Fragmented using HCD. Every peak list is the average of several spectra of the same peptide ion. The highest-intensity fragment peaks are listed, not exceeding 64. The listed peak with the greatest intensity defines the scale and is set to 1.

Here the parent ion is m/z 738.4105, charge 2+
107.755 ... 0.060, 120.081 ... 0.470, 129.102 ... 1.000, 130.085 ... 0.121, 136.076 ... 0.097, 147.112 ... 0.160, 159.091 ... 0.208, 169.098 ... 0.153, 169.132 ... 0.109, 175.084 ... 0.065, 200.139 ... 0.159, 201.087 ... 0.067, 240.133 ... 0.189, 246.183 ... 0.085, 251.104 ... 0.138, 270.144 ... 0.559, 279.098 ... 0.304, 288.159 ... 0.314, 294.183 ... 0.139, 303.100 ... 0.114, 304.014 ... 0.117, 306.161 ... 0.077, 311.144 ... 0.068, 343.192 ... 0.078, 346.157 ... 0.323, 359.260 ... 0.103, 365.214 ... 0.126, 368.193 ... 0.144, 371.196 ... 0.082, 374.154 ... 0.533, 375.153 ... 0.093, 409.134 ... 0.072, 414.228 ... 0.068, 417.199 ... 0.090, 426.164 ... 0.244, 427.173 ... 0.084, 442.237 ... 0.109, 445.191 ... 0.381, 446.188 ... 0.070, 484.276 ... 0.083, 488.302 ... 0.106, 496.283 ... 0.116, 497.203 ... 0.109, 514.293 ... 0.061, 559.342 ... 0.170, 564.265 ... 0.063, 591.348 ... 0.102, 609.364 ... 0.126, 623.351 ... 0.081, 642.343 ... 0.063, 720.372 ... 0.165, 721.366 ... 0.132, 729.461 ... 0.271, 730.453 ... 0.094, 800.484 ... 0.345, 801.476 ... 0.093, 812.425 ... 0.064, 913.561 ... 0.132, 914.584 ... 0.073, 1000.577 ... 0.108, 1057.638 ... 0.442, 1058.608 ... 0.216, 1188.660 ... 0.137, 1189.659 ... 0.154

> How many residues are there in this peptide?
Length: 15 residues.

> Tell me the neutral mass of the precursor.
1474.806 Da. Working: subtract the proton mass 1.00728 from the m/z, then multiply by 2.

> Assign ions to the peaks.
m/z 147.112: y1
m/z 246.183: y2
m/z 359.260: y3
m/z 488.302: y4
m/z 559.342: y5
m/z 729.461: y7
m/z 365.214: y7++
m/z 800.484: y8
m/z 913.561: y9
m/z 1000.577: y10
m/z 1057.638: y11
m/z 1188.660: y12
m/z 288.159: b3
m/z 129.102: y1-H2O
m/z 130.085: y1-NH3
m/z 270.144: b3-H2O
m/z 371.196: GIAE internal
m/z 730.453: y7 13C
m/z 801.476: y8 13C
m/z 1189.659: y12 13C

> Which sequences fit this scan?
SSLMGSIAGIAELVK
Estimated confidence: 0.99

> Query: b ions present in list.
b3.

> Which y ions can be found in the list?
y1, y2, y3, y4, y5, y7, y8, y9, y10, y11 and y12.